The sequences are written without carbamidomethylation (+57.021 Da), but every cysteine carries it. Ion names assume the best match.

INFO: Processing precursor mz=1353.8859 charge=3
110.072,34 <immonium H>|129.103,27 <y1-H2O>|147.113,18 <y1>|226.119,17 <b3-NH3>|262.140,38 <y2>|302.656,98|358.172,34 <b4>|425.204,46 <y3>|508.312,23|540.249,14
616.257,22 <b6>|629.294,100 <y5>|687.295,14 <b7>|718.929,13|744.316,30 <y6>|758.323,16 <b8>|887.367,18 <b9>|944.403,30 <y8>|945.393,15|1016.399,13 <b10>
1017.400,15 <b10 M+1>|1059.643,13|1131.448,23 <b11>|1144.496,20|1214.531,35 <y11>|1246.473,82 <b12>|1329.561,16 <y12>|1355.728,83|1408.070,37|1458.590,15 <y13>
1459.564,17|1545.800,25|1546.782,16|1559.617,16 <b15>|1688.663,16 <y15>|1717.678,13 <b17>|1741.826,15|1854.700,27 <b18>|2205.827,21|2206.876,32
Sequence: KGGDEEAAEEDDPDTTGHPQEYETEDAAQAEDGFYDK
Probability: 0.99
Next best: nothing close
Molecular formula: C168H239N43O75 | Calculated monoisotopic mass: 4058.6210 Da | Mass error: +3.7 ppm | Explained intensity: 62% | Bonds covered: 21 of 36 | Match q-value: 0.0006 | Organism: Brachypodium distachyon | Observed mass: 4058.636 Da | Residues the ladder does not order: K1-D4, P13-T15, T16-G17, P19-Y22, E23-T24, A27-Q29, A30-E31, G33-F34

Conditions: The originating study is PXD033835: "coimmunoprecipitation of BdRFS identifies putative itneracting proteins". In terms of species, the sample is from Brachypodium distachyon. Recorded for this sample: material: leaf; health: healthy; extract: co-immunoprecipitation eluate, in-gel trypsin digest. Protease used: trypsin. Instrument used: Q Exactive HF. Fragmentation used: HCD.